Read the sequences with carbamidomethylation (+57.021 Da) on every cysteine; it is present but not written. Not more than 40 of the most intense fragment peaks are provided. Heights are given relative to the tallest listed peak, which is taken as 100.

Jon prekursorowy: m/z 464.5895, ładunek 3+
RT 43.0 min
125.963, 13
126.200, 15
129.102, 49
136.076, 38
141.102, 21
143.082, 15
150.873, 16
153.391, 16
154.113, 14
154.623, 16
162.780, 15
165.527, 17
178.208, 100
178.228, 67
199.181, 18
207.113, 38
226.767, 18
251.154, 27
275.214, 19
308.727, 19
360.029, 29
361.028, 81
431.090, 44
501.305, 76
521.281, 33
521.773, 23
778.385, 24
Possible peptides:
#1 DYK[GG]SAVIPEKK (60%)
Peak assignments: 501.305: y4+; 251.154: y4++; 778.385: b6+; 129.102: y1-H2O+; 136.076: imm Y

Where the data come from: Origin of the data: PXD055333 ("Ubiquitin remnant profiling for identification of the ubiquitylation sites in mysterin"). Sample species: Homo sapiens. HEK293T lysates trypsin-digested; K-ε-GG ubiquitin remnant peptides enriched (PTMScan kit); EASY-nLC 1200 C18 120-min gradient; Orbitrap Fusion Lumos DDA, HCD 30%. The sample: strain: HEK293T; material: cells; extract: K-ε-GG ubiquitin remnant peptide enrichment. The enzyme used for digestion was trypsin. Instrument: Orbitrap Fusion Lumos; fragmentation: HCD.